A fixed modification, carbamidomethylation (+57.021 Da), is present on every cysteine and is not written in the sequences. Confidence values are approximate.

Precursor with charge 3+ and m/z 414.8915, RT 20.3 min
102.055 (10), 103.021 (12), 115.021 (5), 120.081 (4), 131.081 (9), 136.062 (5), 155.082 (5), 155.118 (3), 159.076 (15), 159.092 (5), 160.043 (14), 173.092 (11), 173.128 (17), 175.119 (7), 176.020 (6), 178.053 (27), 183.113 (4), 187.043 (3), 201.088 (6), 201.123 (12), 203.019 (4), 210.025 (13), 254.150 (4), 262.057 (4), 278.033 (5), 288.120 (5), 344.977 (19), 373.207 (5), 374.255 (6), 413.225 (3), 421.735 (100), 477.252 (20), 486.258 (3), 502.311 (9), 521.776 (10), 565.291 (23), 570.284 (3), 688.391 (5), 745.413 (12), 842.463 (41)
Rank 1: LSAEPGWQAKR - very strong, 99%
Mods: none
Mass error: +0.8 ppm
Intensity explained: 73%
Bond coverage: 9 of 10
From protein: Chromogranin-A (CHGA, P10645)
Residues: 217-227
Measured neutral mass: 1241.653 Da
Cleavage: one end was not made by the enzyme
Interpreted peaks: 175.119 y1 | 374.255 y3 | 502.311 y4 | 688.391 y5 | 745.413 y6 | 373.207 y6²⁺ | 842.463 y7 | 421.735 y7²⁺ | 486.258 y8²⁺ | 521.776 y9²⁺ | 565.291 y10²⁺ | 201.123 b2 | 413.225 y7-NH3²⁺ | 477.252 y8-H2O²⁺ | 183.113 b2-H2O | 254.150 b3-H2O | 173.128 a2 | 131.081 int(SA-CO) | 155.082 int(PG) | 159.076 int(SA) | 173.092 int(AE-CO) | 201.088 int(AE) | 288.120 int(SAE) | 102.055 immonium E | 159.092 immonium W

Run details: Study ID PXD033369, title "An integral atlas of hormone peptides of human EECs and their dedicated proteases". The sample material stems from Homo sapiens. Peptides were produced with trypsin as the protease. Measurements were performed with Orbitrap Exploris 480 as the instrument.